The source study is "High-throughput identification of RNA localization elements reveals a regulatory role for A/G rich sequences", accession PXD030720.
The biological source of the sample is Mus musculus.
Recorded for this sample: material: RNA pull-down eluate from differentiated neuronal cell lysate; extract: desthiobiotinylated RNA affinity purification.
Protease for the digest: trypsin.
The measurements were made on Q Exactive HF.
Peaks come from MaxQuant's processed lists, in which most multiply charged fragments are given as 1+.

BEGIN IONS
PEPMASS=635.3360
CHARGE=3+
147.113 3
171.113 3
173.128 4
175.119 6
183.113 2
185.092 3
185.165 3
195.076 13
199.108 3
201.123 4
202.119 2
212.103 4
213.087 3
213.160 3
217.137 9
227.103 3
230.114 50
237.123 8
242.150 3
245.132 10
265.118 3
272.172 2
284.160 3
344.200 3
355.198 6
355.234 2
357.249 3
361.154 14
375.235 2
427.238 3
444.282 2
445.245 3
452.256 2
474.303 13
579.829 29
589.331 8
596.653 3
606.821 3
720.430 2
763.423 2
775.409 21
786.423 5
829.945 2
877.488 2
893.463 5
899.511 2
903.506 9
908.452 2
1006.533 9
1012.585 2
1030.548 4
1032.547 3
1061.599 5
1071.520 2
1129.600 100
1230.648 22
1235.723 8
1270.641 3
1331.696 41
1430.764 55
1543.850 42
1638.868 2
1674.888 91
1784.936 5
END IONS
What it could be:
#1 TQMLVTTPEKWDVVTR | very strong, 99%
PTMs: none
Molecular formula: C84H138N22O26S
Calculated monoisotopic mass: 1902.9873 Da
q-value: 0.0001
Protein: Activating signal cointegrator 1 complex subunit 3 (Ascc3, E9PZJ8)
Residues: 579-594
Stretches of unproven order: T1-Q2, V14-T15
What each peak is: 175.119 = y1, 375.235 = y3, 474.303 = y4, 589.331 = y5, 903.506 = y7, 452.256 = y7^2, 1032.547 = y8, 1230.648 = y10, 1331.696 = y11, 1430.764 = y12, 1543.850 = y13, 1674.888 = y14, 230.114 = b2, 361.154 = b3, 775.409 = b7, 1129.600 = b10, 606.821 = y10-18^2, 763.423 = y13-18^2, 1784.936 = y15-18, 893.463 = y15-17^2, 212.103 = b2-18, 213.087 = b2-17, 202.119 = a2, 171.113 = int(TP-28), 173.128 = int(VT-28), 183.113 = int(VT-18), 185.165 = int(LV-28), 199.108 = int(TP), 201.123 = int(VT), 213.160 = int(LV), 217.137 = int(ML-28), 227.103 = int(PE), 245.132 = int(ML), 344.200 = int(MLV), 355.198 = int(PEK), 445.245 = int(MLVT)